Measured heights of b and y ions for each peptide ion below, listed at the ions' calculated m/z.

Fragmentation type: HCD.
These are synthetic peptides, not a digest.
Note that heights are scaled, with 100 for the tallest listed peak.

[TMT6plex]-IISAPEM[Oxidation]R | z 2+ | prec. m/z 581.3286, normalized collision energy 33
175.12  38 <y1> / 322.15  21 <y2>
343.25  48 <b1> / 456.34  28 <b2>
543.37  25 <b3> / 548.25  3 <y4>
614.41  72 <b4> / 706.32  11 <y6>
711.46  4 <b5> / 819.40  18 <y7>
840.50  100 <b6>

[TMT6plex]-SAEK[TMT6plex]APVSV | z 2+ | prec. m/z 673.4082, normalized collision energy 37
205.12  8 <y2> / 304.19  1 <y3>
317.20  21 <b1> / 388.24  11 <b2>
401.24  13 <y4> / 437.77  34 <b4++>
472.28  3 <y5> / 473.29  100 <b5++>
517.28  21 <b3> / 521.82  34 <b6++>
571.35  93 <b7++> / 614.87  37 <b8++>
829.53  6 <y6> / 874.54  7 <b4>
945.58  7 <b5> / 958.58  4 <y7>
1029.61  5 <y8>

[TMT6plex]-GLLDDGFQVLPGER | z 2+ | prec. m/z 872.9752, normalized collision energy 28
175.12  43 <y1> / 287.19  13 <b1>
304.16  2 <y2> / 361.18  2 <y3>
400.28  30 <b2> / 458.24  70 <y4>
513.36  25 <b3> / 571.32  18 <y5>
628.39  74 <b4> / 670.39  9 <y6>
743.41  100 <b5> / 798.45  7 <y7>
800.44  9 <b6> / 947.50  7 <b7>
1002.54  72 <y9> / 1075.56  11 <b8>
1117.56  29 <y10> / 1174.63  18 <b9>
1232.59  7 <y11> / 1287.71  27 <b10>
1345.67  8 <y12> / 1570.83  3 <b13>

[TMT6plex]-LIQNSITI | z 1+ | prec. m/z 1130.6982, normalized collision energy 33
343.25  100 <b1> / 456.34  86 <b2>
584.40  59 <b3> / 698.44  38 <b4>
785.47  55 <b5> / 898.56  21 <b6>
999.60  5 <b7>